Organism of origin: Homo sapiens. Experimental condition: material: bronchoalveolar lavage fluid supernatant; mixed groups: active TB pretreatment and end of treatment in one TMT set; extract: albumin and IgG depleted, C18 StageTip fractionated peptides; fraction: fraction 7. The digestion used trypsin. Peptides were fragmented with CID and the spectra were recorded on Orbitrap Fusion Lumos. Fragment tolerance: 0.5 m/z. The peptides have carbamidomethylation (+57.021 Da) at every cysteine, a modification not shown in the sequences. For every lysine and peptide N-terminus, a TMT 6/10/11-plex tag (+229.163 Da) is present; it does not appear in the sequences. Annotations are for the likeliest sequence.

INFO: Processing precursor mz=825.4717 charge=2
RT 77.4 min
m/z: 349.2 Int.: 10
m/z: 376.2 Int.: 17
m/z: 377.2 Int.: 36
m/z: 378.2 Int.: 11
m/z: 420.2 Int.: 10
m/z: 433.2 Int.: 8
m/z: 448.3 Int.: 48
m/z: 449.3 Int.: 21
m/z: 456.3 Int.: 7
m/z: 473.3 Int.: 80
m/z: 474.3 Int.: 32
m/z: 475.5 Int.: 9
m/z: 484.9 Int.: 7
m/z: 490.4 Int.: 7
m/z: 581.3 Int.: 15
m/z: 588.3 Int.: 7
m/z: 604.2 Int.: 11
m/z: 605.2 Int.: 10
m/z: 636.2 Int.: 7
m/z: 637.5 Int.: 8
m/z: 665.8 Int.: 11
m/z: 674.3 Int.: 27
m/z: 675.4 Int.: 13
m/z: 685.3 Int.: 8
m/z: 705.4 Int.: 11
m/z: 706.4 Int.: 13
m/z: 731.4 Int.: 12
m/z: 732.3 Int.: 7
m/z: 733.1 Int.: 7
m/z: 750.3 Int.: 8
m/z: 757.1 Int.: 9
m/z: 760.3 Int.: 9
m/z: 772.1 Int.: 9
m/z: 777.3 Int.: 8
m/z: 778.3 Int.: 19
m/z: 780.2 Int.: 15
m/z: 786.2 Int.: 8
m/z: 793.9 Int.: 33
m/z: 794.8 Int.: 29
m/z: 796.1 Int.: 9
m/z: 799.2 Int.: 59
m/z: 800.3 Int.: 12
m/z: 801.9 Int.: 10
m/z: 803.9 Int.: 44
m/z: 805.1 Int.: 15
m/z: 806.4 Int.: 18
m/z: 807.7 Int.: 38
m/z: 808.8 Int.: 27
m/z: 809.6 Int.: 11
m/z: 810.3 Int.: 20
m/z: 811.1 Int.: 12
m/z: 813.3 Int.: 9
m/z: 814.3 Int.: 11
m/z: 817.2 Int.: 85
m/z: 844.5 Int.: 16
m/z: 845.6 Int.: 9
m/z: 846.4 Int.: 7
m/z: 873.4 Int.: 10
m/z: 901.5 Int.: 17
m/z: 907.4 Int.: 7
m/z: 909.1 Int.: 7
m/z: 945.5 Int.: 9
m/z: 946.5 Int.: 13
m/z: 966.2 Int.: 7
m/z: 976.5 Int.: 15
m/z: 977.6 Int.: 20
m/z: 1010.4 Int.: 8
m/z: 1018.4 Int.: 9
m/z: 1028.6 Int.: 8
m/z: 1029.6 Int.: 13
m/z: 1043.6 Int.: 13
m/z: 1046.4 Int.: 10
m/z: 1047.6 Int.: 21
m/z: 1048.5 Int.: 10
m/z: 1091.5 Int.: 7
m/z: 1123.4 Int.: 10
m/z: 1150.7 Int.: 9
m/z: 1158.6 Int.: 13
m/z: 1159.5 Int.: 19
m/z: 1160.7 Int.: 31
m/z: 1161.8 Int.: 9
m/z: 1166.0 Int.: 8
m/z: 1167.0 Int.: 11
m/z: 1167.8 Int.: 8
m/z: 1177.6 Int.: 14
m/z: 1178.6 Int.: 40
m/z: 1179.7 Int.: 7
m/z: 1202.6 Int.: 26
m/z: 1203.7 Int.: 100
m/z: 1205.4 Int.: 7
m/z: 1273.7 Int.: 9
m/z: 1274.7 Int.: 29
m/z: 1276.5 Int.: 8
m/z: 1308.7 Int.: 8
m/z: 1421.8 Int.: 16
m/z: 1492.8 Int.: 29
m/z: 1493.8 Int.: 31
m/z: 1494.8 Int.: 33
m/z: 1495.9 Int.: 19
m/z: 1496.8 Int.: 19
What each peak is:
a1: 349.2
y1: 376.2
b1: 377.2
b1 isotope: 378.2
a2: 420.2
b2: 448.3
y2-NH3: 456.3
y2: 473.3
y2 isotope: 474.3
y3: 604.2
y10++: 637.5
b4: 674.3
b4 isotope: 675.4
y4: 705.4
b5: 731.4
b5 isotope: 732.3
y5: 806.4
b6: 844.5
b6 isotope: 845.6
b7: 945.5
y7: 976.5
b8-H2O: 1028.6
b8: 1046.4
b9-H2O: 1159.5
b9: 1177.6
y9: 1202.6
y10: 1273.7
b10: 1274.7
Best candidate: FAPEGLTTMPK (0.99)
Precursor mass error: +1.5 ppm; Matched intensity: 30%; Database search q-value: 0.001; Protein match: Inter-alpha-trypsin inhibitor heavy chain H4 (ITIH4, Q14624); Protein positions: 263-273; Protein's organism: Homo sapiens; Neutral mass: 1648.929 Da; Order not shown by the fragments: P3-E4